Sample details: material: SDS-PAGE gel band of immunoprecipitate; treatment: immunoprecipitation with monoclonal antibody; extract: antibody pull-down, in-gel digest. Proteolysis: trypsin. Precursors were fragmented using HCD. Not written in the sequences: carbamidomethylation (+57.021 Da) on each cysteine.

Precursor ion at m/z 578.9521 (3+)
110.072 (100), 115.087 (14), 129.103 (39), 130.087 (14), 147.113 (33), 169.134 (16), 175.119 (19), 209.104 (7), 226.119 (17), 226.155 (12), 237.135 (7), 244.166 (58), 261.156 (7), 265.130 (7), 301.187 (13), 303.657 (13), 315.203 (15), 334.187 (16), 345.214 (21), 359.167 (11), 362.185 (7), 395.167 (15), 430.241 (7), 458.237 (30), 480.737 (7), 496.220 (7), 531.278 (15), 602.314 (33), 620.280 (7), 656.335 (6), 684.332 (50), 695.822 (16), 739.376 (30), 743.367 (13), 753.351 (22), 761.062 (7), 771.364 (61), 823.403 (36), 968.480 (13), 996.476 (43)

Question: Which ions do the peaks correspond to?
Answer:
- 147.113: y1
- 244.166: y2
- 345.214: y3
- 531.278: y5
- 602.314: y6
- 739.376: y7
- 359.167: b3
- 458.237: b4
- 684.332: b6
- 771.364: b7
- 996.476: b9
- 695.822: b13^2
- 129.103: y1-H2O
- 130.087: y1-NH3
- 226.155: y2-H2O
- 753.351: b7-H2O
- 430.241: a4
- 656.335: a6
- 743.367: a7
- 968.480: a9
- 209.104: HA internal
- 226.119: PQ internal
- 395.167: HAAD internal
- 620.280: PQHAAD internal
- 110.072: H immonium

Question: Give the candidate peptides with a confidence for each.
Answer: SRDVPESPQHAADTPK
Probability correct: 0.99

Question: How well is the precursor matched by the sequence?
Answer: m/z (calc) = 578.9517; error = +0.7 ppm.